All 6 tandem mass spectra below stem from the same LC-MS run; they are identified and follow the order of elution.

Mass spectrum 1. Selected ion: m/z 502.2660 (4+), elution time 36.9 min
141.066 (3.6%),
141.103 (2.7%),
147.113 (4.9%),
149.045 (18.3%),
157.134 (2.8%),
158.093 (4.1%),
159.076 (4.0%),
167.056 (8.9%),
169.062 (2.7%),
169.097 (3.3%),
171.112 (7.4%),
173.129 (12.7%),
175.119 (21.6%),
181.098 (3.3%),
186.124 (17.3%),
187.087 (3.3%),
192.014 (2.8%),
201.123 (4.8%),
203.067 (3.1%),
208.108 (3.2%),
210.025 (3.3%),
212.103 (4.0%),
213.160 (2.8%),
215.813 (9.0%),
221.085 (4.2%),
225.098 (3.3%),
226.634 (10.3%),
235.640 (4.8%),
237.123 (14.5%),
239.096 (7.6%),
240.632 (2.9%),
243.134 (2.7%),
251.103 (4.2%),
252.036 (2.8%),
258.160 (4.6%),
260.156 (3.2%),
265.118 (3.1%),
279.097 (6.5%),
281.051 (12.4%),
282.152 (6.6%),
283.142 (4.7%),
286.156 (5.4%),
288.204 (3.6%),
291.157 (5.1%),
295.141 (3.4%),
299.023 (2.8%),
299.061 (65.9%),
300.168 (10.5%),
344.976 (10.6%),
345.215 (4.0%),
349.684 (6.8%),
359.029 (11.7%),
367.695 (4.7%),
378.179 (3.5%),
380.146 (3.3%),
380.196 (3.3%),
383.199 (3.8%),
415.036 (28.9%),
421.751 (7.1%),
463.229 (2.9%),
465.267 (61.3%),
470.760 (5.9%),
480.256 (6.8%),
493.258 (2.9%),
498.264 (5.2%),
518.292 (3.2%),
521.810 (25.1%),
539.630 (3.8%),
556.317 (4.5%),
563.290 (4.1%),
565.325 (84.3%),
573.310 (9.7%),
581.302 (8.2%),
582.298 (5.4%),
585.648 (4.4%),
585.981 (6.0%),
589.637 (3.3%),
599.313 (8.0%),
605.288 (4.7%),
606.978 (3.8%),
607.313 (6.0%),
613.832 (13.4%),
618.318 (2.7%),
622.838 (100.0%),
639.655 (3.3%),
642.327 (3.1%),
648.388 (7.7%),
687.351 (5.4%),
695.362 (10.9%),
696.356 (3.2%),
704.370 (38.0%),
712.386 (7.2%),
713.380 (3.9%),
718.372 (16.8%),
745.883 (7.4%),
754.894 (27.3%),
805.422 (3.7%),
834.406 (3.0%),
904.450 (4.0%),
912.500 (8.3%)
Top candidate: GKNPTTYDSLSIRGNNIR, probability 99%
Fragment ions:
* 175.12 = y1
* 288.20 = y2
* 573.31 = y5
* 421.75 = y7²⁺
* 465.27 = y8²⁺
* 521.81 = y9²⁺
* 565.33 = y10²⁺
* 622.84 = y11²⁺
* 704.37 = y12²⁺
* 754.89 = y13²⁺
* 805.42 = y14²⁺
* 186.12 = b2
* 300.17 = b3
* 498.26 = b5
* 599.31 = b6
* 745.88 = b14²⁺
* 158.09 = y1-NH3
* 712.39 = y6-NH3
* 912.50 = y8-NH3
* 556.32 = y10-H2O²⁺
* 613.83 = y11-H2O²⁺
* 695.36 = y12-H2O²⁺
* 169.10 = b2-NH3
* 283.14 = b3-NH3
* 380.20 = b4-NH3
* 480.26 = b5-H2O
* 240.63 = b5-H2O²⁺
* 581.30 = b6-H2O
* 291.16 = b6-H2O²⁺
* 173.13 = internal SL-CO
* 201.12 = internal SL
* 203.07 = internal DS
* 212.10 = internal NP
* 237.12 = internal TY-CO
* 251.10 = internal YD-CO
* 265.12 = internal TY
* 279.10 = internal YD
* 380.15 = internal TYD
Likely interfering peptide: VWIDQNTK (2+), giving y1 147.11, b2 286.16, y5 605.29, b5 642.33, y6 718.37, y7 904.45

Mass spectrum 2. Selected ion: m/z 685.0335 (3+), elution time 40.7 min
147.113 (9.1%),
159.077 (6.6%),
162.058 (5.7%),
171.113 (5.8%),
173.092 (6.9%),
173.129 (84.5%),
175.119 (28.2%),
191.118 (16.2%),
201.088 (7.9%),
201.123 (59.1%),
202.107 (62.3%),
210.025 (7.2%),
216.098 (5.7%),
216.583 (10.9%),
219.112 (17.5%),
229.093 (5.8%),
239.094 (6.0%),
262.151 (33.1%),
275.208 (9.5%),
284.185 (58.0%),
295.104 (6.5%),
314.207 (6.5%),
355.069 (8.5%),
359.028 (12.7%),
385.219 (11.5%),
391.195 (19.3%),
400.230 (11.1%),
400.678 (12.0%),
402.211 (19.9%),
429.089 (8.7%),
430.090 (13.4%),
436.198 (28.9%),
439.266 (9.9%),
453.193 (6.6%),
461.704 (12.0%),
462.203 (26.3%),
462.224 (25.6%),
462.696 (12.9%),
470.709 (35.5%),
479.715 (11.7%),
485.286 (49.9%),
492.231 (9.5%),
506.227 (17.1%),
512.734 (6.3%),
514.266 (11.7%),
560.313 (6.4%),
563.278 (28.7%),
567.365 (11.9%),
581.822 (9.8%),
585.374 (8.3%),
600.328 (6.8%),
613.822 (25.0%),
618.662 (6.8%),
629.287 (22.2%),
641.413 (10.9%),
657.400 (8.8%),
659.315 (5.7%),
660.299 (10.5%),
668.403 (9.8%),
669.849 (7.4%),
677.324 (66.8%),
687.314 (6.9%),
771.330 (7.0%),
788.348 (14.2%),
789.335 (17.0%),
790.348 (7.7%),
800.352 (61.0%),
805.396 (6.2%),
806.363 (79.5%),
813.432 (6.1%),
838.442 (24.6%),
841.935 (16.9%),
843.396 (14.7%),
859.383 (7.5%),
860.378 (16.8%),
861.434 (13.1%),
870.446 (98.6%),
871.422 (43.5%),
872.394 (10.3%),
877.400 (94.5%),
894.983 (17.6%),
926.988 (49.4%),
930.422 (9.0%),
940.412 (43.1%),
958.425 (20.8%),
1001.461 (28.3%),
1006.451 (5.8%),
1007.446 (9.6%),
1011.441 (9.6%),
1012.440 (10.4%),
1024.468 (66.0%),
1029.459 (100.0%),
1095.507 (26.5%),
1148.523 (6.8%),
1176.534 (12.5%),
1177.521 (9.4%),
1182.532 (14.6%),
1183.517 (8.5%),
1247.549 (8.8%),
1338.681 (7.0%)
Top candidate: SLIGGSSLSSKDTM[Oxidation]EGVLKK, probability 90%
Fragment ions:
* 147.11 = y1
* 275.21 = y2
* 1338.68 = y12
* 669.85 = y12²⁺
* 813.43 = y15²⁺
* 841.94 = y16²⁺
* 870.45 = y17²⁺
* 926.99 = y18²⁺
* 201.12 = b2
* 314.21 = b3
* 838.44 = y17-CH4SO²⁺
* 861.43 = y17-H2O²⁺
* 894.98 = y18-CH4SO²⁺
* 173.13 = a2
Likely interfering peptide: RLDEDGNASAFAENTAESR (3+), giving y1 175.12, y2 262.15, b3 385.22, y3 391.20, b4 514.27, y5 563.28, b5 629.29, y6 677.32, b7 800.35, y7 806.36, y8 877.40, b9 958.43, y9 1024.47, b10 1029.46, y10 1095.51, b11 1176.53, y11 1182.53

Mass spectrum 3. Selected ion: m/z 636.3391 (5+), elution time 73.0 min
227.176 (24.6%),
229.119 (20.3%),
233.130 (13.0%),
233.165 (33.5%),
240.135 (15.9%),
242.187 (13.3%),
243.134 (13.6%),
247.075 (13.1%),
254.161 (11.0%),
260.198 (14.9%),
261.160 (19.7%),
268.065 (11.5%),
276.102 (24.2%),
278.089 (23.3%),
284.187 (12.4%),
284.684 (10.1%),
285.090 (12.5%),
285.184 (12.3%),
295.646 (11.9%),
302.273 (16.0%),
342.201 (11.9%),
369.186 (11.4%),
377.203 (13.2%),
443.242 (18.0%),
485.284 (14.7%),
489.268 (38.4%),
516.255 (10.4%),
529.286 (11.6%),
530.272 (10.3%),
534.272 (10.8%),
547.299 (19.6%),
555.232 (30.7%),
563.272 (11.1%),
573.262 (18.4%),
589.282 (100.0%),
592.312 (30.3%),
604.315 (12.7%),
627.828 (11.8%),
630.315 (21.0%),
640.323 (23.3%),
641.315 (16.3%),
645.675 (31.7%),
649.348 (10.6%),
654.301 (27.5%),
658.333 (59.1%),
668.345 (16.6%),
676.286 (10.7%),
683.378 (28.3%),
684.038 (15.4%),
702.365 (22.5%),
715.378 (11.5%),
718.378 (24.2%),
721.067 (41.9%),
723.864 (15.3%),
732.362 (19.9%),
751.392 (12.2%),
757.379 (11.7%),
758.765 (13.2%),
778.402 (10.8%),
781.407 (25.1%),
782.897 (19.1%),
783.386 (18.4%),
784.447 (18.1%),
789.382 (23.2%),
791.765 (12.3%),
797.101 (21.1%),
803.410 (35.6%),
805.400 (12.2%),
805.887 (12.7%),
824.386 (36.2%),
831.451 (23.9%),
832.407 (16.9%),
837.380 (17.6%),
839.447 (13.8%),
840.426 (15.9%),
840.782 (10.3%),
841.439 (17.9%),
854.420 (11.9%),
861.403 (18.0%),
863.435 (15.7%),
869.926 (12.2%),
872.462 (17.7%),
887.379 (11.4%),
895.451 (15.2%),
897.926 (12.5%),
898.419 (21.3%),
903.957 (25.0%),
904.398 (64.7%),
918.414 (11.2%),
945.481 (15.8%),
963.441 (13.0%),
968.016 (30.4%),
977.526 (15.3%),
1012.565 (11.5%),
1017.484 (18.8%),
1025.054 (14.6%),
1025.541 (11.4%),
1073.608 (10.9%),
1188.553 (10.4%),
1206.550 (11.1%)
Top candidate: KQWSQMDIIIKEITQQM[Oxidation]ETTKQNVLK, probability 99%
Fragment ions:
* 260.20 = y2
* 604.32 = y10²⁺
* 668.35 = y11²⁺
* 782.90 = y13²⁺
* 839.45 = y14²⁺
* 903.96 = y15²⁺
* 968.02 = y16²⁺
* 645.68 = y16³⁺
* 683.38 = y17³⁺
* 721.07 = y18³⁺
* 758.77 = y19³⁺
* 797.10 = y20³⁺
* 840.78 = y21³⁺
* 443.24 = b3
* 530.27 = b4
* 658.33 = b5
* 789.38 = b6
* 904.40 = b7
* 1017.48 = b8
* 783.39 = b19³⁺
* 242.19 = y2-H2O
* 723.86 = y12-NH3²⁺
* 895.45 = y15-NH3²⁺
* 240.14 = b2-NH3
* 640.32 = b5-H2O
* 641.32 = b5-NH3
* 887.38 = b7-NH3
* 977.53 = b16-NH3²⁺
* 342.20 = internal DII

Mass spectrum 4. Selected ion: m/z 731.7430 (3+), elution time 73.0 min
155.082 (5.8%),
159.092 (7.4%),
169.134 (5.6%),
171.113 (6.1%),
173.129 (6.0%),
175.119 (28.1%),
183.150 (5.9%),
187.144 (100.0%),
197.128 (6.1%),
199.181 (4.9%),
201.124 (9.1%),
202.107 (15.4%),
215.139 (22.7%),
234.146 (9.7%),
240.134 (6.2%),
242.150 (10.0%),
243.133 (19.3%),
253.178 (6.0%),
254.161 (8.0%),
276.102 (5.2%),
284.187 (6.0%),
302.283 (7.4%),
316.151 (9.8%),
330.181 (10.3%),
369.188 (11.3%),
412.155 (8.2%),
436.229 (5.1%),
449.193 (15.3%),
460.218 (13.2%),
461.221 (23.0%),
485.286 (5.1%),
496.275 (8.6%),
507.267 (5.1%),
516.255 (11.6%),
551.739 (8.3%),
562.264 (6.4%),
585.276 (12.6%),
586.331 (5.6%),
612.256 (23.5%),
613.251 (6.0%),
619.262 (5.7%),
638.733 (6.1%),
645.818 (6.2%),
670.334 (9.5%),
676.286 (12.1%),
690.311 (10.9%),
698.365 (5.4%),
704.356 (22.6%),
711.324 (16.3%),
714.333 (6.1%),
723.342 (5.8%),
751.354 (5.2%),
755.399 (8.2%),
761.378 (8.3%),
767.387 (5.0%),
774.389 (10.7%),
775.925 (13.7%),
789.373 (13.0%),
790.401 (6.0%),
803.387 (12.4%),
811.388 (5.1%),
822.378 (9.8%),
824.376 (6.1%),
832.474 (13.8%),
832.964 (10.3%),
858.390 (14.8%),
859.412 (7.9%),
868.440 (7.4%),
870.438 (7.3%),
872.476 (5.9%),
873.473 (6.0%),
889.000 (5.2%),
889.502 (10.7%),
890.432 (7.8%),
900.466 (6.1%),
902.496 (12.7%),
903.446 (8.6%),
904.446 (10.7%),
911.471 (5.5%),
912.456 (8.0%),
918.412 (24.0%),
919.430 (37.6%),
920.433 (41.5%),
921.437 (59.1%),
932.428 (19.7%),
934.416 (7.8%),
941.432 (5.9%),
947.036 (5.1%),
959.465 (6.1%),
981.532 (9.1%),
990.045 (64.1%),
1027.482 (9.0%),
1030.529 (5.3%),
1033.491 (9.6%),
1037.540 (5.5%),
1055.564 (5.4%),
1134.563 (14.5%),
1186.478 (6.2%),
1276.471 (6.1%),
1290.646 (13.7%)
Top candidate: TISDLISVELRDNKIYVSK, probability 90%
Fragment ions:
* 234.15 = y2
* 496.28 = y4
* 775.93 = y13²⁺
* 832.47 = y14²⁺
* 889.00 = y15²⁺
* 990.05 = y17²⁺
* 215.14 = b2
* 981.53 = y17-NH3²⁺
* 197.13 = b2-H2O
* 187.14 = a2
* 316.15 = internal ISD
* 889.50 = y15²⁺ isotope

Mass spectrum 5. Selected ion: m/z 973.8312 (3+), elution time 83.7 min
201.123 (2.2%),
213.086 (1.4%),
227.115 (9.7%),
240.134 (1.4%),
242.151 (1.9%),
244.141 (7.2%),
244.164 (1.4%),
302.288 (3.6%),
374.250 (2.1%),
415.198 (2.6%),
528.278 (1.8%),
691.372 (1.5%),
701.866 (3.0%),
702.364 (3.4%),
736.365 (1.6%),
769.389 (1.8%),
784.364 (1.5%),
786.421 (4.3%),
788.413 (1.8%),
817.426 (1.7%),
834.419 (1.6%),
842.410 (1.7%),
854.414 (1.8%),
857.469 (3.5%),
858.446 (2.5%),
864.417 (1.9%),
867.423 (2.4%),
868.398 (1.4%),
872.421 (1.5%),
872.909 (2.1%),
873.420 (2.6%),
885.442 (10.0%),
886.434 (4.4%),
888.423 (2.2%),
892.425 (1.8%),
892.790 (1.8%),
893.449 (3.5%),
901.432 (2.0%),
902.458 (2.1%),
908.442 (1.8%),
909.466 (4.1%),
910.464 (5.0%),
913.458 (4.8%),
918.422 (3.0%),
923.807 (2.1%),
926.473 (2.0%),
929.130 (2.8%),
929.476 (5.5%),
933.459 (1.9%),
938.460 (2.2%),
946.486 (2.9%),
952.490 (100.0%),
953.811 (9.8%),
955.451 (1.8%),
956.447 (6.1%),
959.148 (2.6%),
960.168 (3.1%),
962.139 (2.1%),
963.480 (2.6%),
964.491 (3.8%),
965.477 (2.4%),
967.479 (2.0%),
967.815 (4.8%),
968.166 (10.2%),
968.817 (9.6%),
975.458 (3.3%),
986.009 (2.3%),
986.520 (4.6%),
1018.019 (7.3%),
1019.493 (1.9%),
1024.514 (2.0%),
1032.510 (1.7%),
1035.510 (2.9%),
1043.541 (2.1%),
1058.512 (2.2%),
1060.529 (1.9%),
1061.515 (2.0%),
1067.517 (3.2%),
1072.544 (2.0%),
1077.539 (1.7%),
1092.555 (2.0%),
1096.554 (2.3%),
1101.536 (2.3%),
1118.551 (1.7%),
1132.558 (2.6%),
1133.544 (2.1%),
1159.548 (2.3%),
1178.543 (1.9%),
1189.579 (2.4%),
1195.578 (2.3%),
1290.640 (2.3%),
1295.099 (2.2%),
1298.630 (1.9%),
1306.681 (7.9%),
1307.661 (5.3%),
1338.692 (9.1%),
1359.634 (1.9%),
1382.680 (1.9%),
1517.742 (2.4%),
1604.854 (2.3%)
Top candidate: SRPTTINDVFGSIEREM[Oxidation]LAPWGLASR, probability 90%
Fragment ions:
* 786.42 = y7
* 857.47 = y8
* 701.87 = y12²⁺
* 1018.02 = y18²⁺
* 1132.56 = y20²⁺
* 1338.69 = y24²⁺
* 892.79 = y24³⁺
* 244.14 = b2
* 885.44 = b8
* 1517.74 = b14
* 975.46 = b17²⁺
* 1067.52 = b19²⁺
* 769.39 = y7-NH3
* 886.43 = y16-NH3²⁺
* 1306.68 = y24-CH4SO²⁺
* 227.12 = b2-NH3
* 867.42 = b8-H2O
* 967.48 = b9-NH3
* 893.45 = b16-NH3²⁺
* 1058.51 = b19-H2O²⁺
* 952.49 = precursor-CH4SO³⁺
* 967.82 = precursor-H2O³⁺
* 968.17 = precursor-NH3³⁺
* 242.15 = internal GLA
* 528.28 = internal IERE
* 702.36 = y12²⁺ isotope

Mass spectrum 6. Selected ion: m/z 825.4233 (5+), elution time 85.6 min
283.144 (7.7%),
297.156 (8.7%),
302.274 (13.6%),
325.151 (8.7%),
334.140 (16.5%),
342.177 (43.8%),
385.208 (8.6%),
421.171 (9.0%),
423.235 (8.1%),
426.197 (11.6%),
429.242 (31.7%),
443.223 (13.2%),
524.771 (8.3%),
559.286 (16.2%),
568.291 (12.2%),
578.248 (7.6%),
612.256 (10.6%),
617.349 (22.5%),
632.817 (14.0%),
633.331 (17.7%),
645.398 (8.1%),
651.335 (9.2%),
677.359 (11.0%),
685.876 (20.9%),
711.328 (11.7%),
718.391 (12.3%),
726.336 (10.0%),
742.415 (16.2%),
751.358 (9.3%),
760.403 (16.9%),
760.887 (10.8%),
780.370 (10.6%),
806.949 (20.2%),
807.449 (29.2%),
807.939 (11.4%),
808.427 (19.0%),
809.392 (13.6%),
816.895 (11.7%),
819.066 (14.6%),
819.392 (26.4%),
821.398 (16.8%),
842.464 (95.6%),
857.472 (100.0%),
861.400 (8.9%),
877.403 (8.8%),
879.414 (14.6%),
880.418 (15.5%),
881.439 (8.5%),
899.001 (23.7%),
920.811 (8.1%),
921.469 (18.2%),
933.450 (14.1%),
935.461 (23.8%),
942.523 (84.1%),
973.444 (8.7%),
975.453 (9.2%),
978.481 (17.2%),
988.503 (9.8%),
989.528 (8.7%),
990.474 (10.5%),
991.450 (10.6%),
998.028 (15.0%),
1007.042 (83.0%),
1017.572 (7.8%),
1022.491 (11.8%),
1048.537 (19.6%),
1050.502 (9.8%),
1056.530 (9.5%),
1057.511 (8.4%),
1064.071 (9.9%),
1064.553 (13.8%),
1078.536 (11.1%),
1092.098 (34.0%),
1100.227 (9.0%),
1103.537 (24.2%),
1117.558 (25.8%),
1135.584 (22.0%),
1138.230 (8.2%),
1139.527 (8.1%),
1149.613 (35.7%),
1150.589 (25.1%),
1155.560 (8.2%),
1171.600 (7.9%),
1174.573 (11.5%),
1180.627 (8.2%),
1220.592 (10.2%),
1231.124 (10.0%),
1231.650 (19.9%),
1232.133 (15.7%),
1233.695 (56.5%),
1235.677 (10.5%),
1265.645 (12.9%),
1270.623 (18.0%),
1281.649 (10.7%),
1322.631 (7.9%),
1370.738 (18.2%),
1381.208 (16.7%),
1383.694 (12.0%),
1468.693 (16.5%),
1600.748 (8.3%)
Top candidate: NNITGLVDYMKNPTTYDGLESIAEIHPSIKSANIFTR, probability 99%
Fragment ions:
* 423.24 = y3
* 808.43 = y7
* 1233.70 = y11
* 617.35 = y11²⁺
* 1370.74 = y12
* 685.88 = y12²⁺
* 742.42 = y13²⁺
* 806.95 = y14²⁺
* 842.46 = y15²⁺
* 899.00 = y16²⁺
* 942.52 = y17²⁺
* 1007.04 = y18²⁺
* 1092.10 = y20²⁺
* 1149.61 = y21²⁺
* 1231.12 = y22²⁺
* 1281.65 = y23²⁺
* 920.81 = y25³⁺
* 342.18 = b3
* 443.22 = b4
* 990.47 = b9
* 1220.59 = b22²⁺
* 633.33 = y5-NH3
* 677.36 = y12-NH3²⁺
* 998.03 = y18-H2O²⁺
* 325.15 = b3-NH3
* 426.20 = b4-NH3
* 973.44 = b9-NH3
* 1103.54 = b10-H2O
* 385.21 = internal GLVD
* 578.25 = internal PTTYD
* 807.45 = y14²⁺ isotope

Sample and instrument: organism=Ectocarpus siliculosus. The sample: strain: Ec32; material: histones from isolated nuclei; extract: acid-extracted histones, SDS-PAGE gel band, protease digest. Digestion protease: trypsin. Fragment spectra were generated by HCD and measured on Q Exactive HF-X.